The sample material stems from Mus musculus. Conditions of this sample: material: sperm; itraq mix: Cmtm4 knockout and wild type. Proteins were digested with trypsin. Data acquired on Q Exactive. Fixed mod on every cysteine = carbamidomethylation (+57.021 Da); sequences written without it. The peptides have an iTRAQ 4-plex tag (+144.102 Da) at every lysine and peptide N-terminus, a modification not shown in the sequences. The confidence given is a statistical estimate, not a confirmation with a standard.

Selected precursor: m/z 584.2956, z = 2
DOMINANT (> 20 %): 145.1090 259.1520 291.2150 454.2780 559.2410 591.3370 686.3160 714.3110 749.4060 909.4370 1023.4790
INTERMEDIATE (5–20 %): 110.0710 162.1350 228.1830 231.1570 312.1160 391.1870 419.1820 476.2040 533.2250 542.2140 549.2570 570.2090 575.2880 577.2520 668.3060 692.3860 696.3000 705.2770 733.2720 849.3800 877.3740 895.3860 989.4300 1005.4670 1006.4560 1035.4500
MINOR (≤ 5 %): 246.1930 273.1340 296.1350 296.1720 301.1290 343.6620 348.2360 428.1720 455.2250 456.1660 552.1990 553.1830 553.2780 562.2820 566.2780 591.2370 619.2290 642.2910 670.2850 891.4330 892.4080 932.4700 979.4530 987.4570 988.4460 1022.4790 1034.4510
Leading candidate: NCGTHYK
Certainty: near certain, 99%
Mods: only the fixed ones
Formula: C44[13C]6H78N14[15N]2O14S
Precursor error: +1.7 ppm
Matched intensity: 66%
Precursor neutral mass: 1166.577 Da
Specificity: one end was not made by the enzyme
Fragment assignments:
454.2780 → y2
291.2150 → y1
591.3370 → y3
909.4370 → y6
259.1520 → b1
145.1090 → whole tag
559.2410 → b4-H2O
749.4060 → y5
714.3110 → b5
686.3160 → a5
577.2520 → b4
692.3860 → y4
476.2040 → b3
110.0710 → Imm-H
575.2880 → parent-H2O^2
391.1870 → a2
419.1820 → b2
231.1570 → a1
849.3800 → a6
696.3000 → b5-H2O
877.3740 → b6
549.2570 → a4
456.1660 → CGTH internal
892.4080 → y6-NH3
301.1290 → HY internal
273.1340 → HY-CO internal
455.2250 → y6^2
296.1350 → GTH internal
891.4330 → y6-H2O